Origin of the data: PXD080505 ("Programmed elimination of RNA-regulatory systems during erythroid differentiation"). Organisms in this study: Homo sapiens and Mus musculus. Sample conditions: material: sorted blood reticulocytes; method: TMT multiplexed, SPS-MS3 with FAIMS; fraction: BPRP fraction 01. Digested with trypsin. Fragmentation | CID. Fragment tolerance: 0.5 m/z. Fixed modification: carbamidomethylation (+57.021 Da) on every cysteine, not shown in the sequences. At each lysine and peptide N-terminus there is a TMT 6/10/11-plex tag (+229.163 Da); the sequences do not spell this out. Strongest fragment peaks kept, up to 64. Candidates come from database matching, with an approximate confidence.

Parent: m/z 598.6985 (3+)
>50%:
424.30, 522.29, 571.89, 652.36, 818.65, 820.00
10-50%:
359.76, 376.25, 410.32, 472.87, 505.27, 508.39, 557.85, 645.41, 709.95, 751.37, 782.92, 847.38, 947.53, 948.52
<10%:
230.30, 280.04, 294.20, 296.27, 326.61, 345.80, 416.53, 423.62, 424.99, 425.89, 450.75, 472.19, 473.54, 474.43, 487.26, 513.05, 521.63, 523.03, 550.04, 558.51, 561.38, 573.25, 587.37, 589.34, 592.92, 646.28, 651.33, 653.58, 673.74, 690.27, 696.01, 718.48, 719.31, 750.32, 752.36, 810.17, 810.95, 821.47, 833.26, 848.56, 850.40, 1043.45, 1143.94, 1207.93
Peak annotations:
376.25: y1 +K
505.27: y2 +E
652.36: y3 +F
326.61: y3++
751.37: y4 +V
850.40: y5 +V
947.53: y6 +P
474.43: y6++
587.37: b1 +K
294.20: b1++
718.48: b2 +M
359.76: b2++
847.38: b3 +E
424.30: b3++
472.87: b4++ +P
1043.45: b5 +V
522.29: b5++
571.89: b6++ +V
645.41: b7++ +F
709.95: b8++ +E
487.26: y2-H2O
592.92: precursor-H2O+++
719.31: b2 iso1
752.36: y4 iso1
848.56: b3 iso1
948.52: y6 iso1
Peptide call: KMEPVVFEK (prob. 99%)
Modifications: only the fixed ones; Elemental formula: C75[13C]12H143N14[15N]3O20S; Intensity explained: 63%; Backbone bonds with an ion: 8 of 8; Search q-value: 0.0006; Protein: Stromal membrane-associated protein 2 (Smap2, Q7TN29)